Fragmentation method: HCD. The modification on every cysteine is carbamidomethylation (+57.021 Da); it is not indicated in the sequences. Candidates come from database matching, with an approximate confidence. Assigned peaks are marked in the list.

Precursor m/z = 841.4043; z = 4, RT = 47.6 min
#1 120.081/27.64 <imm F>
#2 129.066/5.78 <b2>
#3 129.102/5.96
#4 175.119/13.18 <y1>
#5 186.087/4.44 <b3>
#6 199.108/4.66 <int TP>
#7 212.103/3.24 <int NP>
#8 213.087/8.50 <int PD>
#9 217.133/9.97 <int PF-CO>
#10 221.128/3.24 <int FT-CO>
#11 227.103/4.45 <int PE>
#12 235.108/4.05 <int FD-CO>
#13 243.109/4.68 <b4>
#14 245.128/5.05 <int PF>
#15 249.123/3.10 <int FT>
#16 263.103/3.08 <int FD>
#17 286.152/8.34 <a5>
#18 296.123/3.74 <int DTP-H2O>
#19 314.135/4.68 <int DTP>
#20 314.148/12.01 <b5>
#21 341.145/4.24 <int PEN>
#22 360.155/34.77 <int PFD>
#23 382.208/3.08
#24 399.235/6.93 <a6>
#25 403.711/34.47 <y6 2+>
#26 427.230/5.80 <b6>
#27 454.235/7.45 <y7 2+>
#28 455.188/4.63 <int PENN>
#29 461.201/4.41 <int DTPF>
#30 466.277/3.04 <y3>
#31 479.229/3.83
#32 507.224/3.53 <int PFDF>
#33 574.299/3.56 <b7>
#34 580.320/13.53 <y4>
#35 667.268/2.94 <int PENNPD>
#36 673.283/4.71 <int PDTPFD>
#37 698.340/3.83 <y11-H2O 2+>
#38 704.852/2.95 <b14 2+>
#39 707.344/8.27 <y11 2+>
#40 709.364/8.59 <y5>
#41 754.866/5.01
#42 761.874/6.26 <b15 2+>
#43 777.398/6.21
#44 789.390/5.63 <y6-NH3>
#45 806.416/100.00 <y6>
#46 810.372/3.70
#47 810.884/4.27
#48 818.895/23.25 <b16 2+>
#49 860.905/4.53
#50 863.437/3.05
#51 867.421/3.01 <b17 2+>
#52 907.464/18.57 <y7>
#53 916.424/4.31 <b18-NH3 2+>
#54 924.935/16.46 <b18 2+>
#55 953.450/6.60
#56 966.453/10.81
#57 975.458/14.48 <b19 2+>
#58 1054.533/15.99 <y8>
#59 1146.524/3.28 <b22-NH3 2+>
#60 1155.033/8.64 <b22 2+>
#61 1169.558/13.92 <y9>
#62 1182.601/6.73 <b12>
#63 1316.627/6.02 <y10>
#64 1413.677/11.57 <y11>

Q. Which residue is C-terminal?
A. Arginine, i.e. R.

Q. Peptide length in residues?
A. Number of residues: 30.

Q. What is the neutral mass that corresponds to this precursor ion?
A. M = (m/z − 1.00728) × 4 = 3361.588 Da.

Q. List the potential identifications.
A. GAGGALFVHRDTPENNPDTPFDFTPENYKR
Confidence: 99%
Also possible: none